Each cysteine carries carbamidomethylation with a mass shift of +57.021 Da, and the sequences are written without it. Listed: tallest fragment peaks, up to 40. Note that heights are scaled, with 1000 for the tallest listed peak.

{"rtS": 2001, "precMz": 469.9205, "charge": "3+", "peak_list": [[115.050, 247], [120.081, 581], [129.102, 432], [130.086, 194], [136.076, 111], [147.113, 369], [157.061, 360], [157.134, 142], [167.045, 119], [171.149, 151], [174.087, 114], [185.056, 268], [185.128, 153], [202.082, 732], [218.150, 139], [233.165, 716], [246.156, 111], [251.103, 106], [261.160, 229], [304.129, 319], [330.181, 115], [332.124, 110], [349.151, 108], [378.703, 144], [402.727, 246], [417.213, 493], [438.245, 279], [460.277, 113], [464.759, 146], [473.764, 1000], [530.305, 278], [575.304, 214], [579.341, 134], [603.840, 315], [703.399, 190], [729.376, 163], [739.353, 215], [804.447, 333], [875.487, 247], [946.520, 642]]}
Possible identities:
- SNFIAATKDELAK (confidence 99%)
Elemental formula: C62H102N16O21
Monoisotopic mass: 1406.7405 Da
Precursor error: -0.6 ppm
Explained intensity: 75%
Species: Synechocystis sp.
Residues the ladder does not order: S1-N2, E10-L11
Assignments: 473.764: y9++ | 202.082: b2+ | 233.165: internal FI-CO | 946.520: y9+ | 120.081: imm(F) | 129.102: y1-H2O+ | 147.113: y1+ | 804.447: y7+ | 603.840: y11++ | 438.245: y8++ | 530.305: y10++ | 185.056: b2-NH3+ | 875.487: y8+ | 402.727: y7++ | 261.160: internal FI | 575.304: y5+ | 130.086: y1-NH3+ | 703.399: y6+ | 185.128: internal IA | 464.759: y9-H2O++ | 157.134: internal IA-CO | 218.150: y2+ | 174.087: a2+ | 460.277: y4+ | 332.124: b3-NH3+ | 349.151: b3+

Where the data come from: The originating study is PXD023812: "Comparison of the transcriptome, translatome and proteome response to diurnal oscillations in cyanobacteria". The analysed material came from Synechocystis sp. PCC 6803 substr. GT-I. Sample details: strain: PCC 6803 substrain GT-I; material: cells; medium: BG-11; setting: turbidostat photobioreactor, artificial day-night light regime, 7% CO2. Enzyme used for proteolysis: trypsin. The instrument was Q Exactive HF, and the fragmentation method was HCD.